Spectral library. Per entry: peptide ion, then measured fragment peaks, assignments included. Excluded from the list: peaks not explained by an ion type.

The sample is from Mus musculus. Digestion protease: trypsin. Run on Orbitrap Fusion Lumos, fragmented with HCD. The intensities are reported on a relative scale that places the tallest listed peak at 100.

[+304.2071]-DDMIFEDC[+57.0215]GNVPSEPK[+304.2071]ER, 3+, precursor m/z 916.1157
• 120.081 → 27 "imm(F)"
• 175.119 → 39 "y1"
• 305.216 → 31 "intact tag"
• 392.144 → 26 "internal FED"
• 417.263 → 23 "y4²⁺"
• 420.243 → 25 "b1"
• 535.269 → 53 "b2"
• 573.828 → 33 "y7²⁺"
• 666.310 → 63 "b3"
• 751.400 → 16 "a4"
• 779.391 → 88 "b4"
• 833.519 → 47 "y4"
• 926.460 → 38 "b5"
• 1055.502 → 16 "b6"
• 1129.625 → 23 "y7-NH3"
• 1146.648 → 100 "y7"
• 1170.533 → 19 "b7"
• 1171.542 → 23 "b7 iso1"
• 1172.541 → 26 "b7 iso2"
Chance of being right: 99%

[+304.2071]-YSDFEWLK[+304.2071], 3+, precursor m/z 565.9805
• 102.055 → 7 "imm(E)"
• 120.081 → 22 "imm(F)"
• 159.092 → 90 "imm(W)"
• 277.118 → 2 "internal FE"
• 305.214 → 9 "intact tag"
• 367.232 → 5 "y3-NH3²⁺"
• 440.284 → 3 "a1"
• 451.320 → 100 "y1"
• 468.277 → 9 "b1"
• 555.311 → 4 "b2"
• 670.337 → 53 "b3"
• 750.484 → 9 "y3"
• 789.413 → 7 "a4"
• 817.405 → 29 "b4"
• 918.456 → 12 "a5"
• 946.448 → 66 "b5"
• 1104.528 → 3 "a6"
• 1132.523 → 4 "b6"
Chance of being right: 99%

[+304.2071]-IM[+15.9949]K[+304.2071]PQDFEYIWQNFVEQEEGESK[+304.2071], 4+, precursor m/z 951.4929
• 120.081 → 17 "imm(F)"
• 136.076 → 12 "imm(Y)"
• 159.092 → 28 "imm(W)"
• 187.071 → 7 "internal EG"
• 240.098 → 20 "internal EQ-H2O"
• 243.109 → 8 "internal QN"
• 258.108 → 9 "internal EQ"
• 262.119 → 9 "internal NF"
• 305.214 → 11 "intact tag"
• 315.145 → 15 "internal WQ"
• 361.188 → 7 "internal NFV"
• 369.142 → 9 "internal EQE-H2O"
• 387.151 → 6 "internal EQE"
• 390.303 → 10 "a1"
• 418.299 → 12 "b1"
• 429.188 → 9 "internal WQN"
• 451.320 → 51 "y1"
• 499.322 → 28 "b3²⁺"
• 538.353 → 76 "y2"
• 611.879 → 7 "b5²⁺"
• 667.396 → 15 "y3"
• 669.392 → 26 "b6²⁺"
• 706.406 → 7 "y4-H2O"
• 724.417 → 56 "y4"
• 742.929 → 8 "b7²⁺"
• 743.427 → 10 "b7²⁺ iso1"
• 807.447 → 49 "b8²⁺"
• 835.450 → 12 "y5-H2O"
• 853.458 → 33 "y5"
• 888.979 → 70 "b9²⁺"
• 889.480 → 100 "b9²⁺ iso1"
• 945.521 → 70 "b10²⁺"
• 982.504 → 15 "y6"
• 997.636 → 8 "b3"
• 1038.562 → 7 "b11²⁺"
• 1039.061 → 14 "b11²⁺ iso1"
• 1110.562 → 7 "y7"
• 1239.602 → 11 "y8"
Chance of being right: 99%

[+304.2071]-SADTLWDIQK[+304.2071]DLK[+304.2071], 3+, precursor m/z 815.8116
• 305.214 → 46 "intact tag"
• 392.247 → 33 "b1"
• 451.320 → 98 "y1"
• 556.371 → 20 "y4²⁺"
• 564.402 → 77 "y2"
• 578.311 → 85 "b3"
• 661.354 → 11 "b4-H2O"
• 676.943 → 35 "y6²⁺"
• 679.361 → 43 "b4"
• 679.433 → 29 "y3"
• 792.444 → 63 "b5"
• 809.806 → 16 "parent-H2O³⁺"
• 827.490 → 14 "y8²⁺"
• 884.002 → 19 "b10²⁺"
• 934.563 → 22 "y10²⁺"
• 941.513 → 65 "b11²⁺"
• 978.526 → 21 "b6"
• 1093.548 → 100 "b7"
• 1111.728 → 23 "y4"
• 1206.626 → 20 "b8"
• 1239.798 → 19 "y5"
Chance of being right: 99%